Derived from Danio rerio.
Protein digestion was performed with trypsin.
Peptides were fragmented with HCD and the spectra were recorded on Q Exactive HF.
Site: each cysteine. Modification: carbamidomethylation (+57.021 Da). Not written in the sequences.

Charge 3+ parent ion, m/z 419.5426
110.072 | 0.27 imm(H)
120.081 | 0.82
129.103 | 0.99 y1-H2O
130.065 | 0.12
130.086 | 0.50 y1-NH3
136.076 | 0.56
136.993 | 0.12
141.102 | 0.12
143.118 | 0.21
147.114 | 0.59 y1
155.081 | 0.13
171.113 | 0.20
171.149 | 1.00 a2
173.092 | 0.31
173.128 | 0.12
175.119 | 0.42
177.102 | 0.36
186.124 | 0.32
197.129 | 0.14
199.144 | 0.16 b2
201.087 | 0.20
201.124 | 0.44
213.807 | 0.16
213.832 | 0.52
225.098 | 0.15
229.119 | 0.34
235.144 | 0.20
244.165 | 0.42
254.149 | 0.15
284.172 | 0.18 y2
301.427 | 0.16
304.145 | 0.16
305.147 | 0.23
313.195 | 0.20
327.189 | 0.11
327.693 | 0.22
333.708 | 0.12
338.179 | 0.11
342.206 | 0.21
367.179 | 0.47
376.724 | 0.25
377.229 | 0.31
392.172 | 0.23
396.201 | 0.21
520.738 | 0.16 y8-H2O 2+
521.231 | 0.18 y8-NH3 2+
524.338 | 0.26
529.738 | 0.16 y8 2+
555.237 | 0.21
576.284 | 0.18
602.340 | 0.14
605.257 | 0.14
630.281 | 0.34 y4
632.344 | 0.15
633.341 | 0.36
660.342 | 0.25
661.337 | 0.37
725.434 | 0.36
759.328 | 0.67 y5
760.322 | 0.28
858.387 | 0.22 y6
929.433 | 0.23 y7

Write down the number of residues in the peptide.
The peptide is 10 residues long.

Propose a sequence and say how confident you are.
VVEAVECWHK
Est. probability: 99%

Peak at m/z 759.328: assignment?
At m/z 759.328 the ion is y5, which denotes the last 5 residues (ECWHK), charge 1+.

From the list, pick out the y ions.
y1, y2, y4, y5, y6, y7 and y8.

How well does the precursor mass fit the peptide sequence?
From the calculated m/z, 419.5413, an error of +3.2 ppm follows.